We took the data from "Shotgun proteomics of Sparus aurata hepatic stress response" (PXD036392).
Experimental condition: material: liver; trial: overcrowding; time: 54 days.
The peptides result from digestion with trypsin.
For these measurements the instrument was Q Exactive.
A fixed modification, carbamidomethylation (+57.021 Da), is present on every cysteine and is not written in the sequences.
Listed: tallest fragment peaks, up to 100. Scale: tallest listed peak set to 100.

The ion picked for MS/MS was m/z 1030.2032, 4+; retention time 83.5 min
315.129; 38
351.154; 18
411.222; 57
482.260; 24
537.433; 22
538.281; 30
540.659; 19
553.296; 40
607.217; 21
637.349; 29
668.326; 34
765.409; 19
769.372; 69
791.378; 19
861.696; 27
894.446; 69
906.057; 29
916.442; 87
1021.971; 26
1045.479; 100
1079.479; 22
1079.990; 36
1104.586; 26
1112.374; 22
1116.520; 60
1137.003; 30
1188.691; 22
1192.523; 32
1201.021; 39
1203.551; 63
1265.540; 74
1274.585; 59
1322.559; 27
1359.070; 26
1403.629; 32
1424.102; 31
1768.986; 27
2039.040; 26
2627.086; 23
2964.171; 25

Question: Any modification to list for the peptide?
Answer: None.

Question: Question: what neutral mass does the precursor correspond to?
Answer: Neutral mass: 4116.784 Da; formula: (m/z − 1.00728) × 4.

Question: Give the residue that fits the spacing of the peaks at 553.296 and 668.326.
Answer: The separation is 115.030, consistent with aspartate (D) at residue mass 115.027.

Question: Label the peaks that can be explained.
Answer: {"y3": 411.222, "y4": 482.260, "y5": 553.296, "y6": 668.326, "y7": 769.372, "y8": 916.442, "y9": 1045.479, "y10": 1116.520, "y11": 1203.551, "y12": 1274.585, "y13": 1403.629, "b5": 538.281, "b6": 637.349, "b7": 765.409, "b8": 894.446, "b10": 1104.586, "b18^2": 1021.971, "b21^2": 1201.021, "b22^2": 1265.540, "b23^2": 1322.559, "b23-NH3": 2627.086, "NAE internal": 315.129}

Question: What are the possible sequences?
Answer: VMVAHVQEPLNAENEHDENDEENAEASAEFTDAATYK
Estimated confidence: confident, 98%

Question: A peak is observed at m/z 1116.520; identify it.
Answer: What appears at m/z 1116.520 is y10, namely the last 10 residues (AEFTDAATYK), charge 1+.